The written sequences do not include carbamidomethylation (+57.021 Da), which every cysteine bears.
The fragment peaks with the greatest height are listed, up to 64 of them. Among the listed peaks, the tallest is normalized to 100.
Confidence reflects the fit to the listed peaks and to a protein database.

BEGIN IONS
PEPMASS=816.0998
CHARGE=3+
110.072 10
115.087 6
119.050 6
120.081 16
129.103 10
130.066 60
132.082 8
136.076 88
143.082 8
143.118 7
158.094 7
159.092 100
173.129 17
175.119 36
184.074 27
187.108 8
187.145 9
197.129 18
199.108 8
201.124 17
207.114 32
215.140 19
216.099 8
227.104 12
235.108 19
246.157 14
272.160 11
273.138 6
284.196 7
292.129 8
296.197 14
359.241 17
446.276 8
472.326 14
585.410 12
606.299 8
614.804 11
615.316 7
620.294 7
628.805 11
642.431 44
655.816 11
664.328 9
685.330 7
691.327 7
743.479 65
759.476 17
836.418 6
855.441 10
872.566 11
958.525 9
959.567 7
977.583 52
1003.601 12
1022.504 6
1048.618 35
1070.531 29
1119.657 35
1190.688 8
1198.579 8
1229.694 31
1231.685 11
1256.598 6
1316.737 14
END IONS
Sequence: AYGIE(me)HGLTNWAAAYATGLLLAR, 85%
Mods: methylation on E5 | Molecular formula: C113H172N30O31 | Precursor error: -1.2 ppm | Share of listed intensity explained: 68% | Cleavages seen: 16 of 22 | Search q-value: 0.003 | Source protein: Large ribosomal subunit protein uL18 (rpl-5, O59953) | Protein positions: 85-107 | Protein's organism: Neurospora crassa | Neutral mass: 2445.278 Da | Order not shown by the fragments: A1-Y2, I4-H6, G7-L8, T9-N10, Y15-A16
Identified fragments:
110.07: immonium H
115.09: int. AA-CO
136.08: immonium Y
143.08: int. AA
158.09: y1-NH3
159.09: immonium W
175.12: y1
187.15: int. LT-CO
197.13: int. LT-H2O
207.11: a2
215.14: int. LT
216.10: int. TN
235.11: b2
246.16: y2
272.16: int. GLT
284.20: int. GLL
292.13: b3
359.24: y3
472.33: y4
585.41: y5
620.29: b11-NH3++
628.81: b11++
642.43: y6
655.82: b12-NH3++
664.33: b12++
685.33: b6
691.33: b13-NH3++
743.48: y7
855.44: b8
959.57: y9-H2O
977.58: y9
1048.62: y10
1070.53: b10
1119.66: y11
1190.69: y12
1256.60: b11

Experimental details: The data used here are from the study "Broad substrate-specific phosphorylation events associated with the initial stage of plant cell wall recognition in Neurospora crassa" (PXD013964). Sample organism: Neurospora crassa. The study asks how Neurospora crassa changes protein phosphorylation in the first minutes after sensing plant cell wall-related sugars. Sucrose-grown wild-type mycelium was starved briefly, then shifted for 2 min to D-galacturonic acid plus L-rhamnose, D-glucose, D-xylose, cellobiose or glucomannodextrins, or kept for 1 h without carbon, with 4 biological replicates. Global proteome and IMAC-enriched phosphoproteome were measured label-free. Recorded for this sample: strain: FGSC 2489; genotype: wild type; medium: Vogel's salts, pre-grown on 2% sucrose; treatment: D-xylose; dose: 2 mM; time: 2 minute. Proteolysis was carried out with trypsin. The mass spectrometer used for acquisition was Q Exactive.